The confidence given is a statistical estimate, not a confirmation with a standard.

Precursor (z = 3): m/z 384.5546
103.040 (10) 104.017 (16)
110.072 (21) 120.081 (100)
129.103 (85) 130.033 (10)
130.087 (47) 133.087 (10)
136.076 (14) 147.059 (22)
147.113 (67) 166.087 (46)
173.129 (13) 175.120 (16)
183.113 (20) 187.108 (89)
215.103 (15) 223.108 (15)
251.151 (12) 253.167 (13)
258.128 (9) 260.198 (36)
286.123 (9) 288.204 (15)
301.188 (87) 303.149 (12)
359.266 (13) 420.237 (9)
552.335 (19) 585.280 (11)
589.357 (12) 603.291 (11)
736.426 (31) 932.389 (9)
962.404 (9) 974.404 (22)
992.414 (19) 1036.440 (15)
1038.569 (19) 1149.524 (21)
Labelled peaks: 147.113 y1, 260.198 y2, 359.266 y3, 589.357 y5, 736.426 y6, 1038.569 y8, 129.103 y1-H2O, 130.087 y1-NH3, 120.081 Imm-F
Shortlist:
#1 IC(+71.04)KFTEVLK, likely

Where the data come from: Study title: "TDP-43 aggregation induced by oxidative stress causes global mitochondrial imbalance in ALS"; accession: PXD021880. In terms of species, the sample is from Mus musculus. The protein sample was treated with trypsin for digestion. The measurements were made on Q Exactive HF. Fragment peaks have been charge-reduced to 1+ wherever their charge could be determined.